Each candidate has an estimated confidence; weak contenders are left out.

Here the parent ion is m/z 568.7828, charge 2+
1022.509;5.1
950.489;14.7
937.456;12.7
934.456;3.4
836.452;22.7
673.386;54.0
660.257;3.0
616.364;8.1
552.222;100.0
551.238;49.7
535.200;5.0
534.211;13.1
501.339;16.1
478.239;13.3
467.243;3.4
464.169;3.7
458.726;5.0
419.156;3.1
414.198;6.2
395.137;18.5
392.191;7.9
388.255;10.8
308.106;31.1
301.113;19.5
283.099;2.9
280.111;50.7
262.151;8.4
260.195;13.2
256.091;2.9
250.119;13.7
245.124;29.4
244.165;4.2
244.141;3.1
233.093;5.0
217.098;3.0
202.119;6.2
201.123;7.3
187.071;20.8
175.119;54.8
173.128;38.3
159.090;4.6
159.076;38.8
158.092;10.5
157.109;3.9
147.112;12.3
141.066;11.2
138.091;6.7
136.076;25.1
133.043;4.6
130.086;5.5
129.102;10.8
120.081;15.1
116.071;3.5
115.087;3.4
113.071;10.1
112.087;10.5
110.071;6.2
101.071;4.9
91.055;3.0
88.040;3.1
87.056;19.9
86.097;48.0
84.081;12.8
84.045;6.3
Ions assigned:
y1 +K 147.112
y2 +L 260.195
y4 +GA 388.255
y5 +L 501.339
y6 +D 616.364
y7 +G 673.386
y8 +Y 836.452
y9 +N 950.489
b2 +N(deam)A 187.071
b3 +N 301.113
y1-H2O 129.102
y1-NH3 130.086
b3-H2O 283.099
a1 88.040
a2 159.076
K-NH3 immonium 84.081
L/I immonium 86.097
N immonium 87.056
Y immonium 136.076
Peptide matches:
1) N(deam)ANYGDLGALK - 0.95
Chemical formula: C49H77N13O18
Monoisotopic mass: 1135.5510 Da
Precursor mass error: +0.1 ppm
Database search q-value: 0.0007
Precursor neutral mass: 1135.551 Da

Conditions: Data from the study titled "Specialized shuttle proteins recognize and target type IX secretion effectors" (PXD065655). The biological material was derived from Flavobacterium johnsoniae. The sample: strain: CJ1827 (streptomycin-resistant derivative of ATCC 17061); material: cell lysate; medium: Casitone Yeast Extract (CYE); extract: anti-GFP co-immunoprecipitation after DSSO cross-linking. The proteins underwent trypsin digestion. The mass spectrometer was Q Exactive Plus. Fragment m/z values are singly charged equivalents where a charge could be assigned, and as recorded otherwise.